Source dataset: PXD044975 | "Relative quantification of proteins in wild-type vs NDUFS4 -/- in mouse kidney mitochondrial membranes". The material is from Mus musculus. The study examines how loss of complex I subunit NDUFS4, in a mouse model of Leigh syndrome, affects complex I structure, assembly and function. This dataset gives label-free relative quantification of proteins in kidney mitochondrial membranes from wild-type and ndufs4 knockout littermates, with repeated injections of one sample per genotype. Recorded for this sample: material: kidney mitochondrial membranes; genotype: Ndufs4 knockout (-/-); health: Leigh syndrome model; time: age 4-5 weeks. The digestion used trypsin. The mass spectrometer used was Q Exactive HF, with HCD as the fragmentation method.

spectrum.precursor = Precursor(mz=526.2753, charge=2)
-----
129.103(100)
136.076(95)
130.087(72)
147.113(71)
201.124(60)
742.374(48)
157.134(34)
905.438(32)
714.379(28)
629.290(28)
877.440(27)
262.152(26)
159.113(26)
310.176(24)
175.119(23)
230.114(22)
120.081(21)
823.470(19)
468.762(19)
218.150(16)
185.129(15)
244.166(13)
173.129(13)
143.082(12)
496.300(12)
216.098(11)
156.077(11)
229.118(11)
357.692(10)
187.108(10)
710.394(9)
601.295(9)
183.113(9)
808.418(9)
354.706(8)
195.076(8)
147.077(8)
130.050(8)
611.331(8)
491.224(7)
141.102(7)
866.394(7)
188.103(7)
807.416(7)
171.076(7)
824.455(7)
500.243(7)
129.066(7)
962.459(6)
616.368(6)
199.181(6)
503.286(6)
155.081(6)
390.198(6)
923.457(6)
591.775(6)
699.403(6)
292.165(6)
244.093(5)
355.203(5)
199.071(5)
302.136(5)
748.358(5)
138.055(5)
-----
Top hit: DLDRELYK, 0.99
Mods: none; Molecular formula: C46H74N12O16; Calculated mass: 1050.5346 Da; Precursor error: +1.4 ppm; Intensity explained: 57%; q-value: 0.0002; From protein: ATP synthase peripheral stalk subunit F6, mitochondrial (Atp5pf, P97450); Observed mass: 1050.536 Da; Cleavage: one end was not made by the enzyme; Stretches of unproven order: none
Fragment matches:
* 147.113 = y1
* 310.176 = y2
* 354.706 = y5++
* 468.762 = y7++
* 229.118 = b2
* 500.243 = b4
* 629.290 = b5
* 742.374 = b6
* 905.438 = b7
* 129.103 = y1-H2O
* 130.087 = y1-NH3
* 292.165 = y2-H2O
* 201.124 = a2
* 601.295 = a5
* 714.379 = a6
* 877.440 = a7
* 136.076 = imm. Y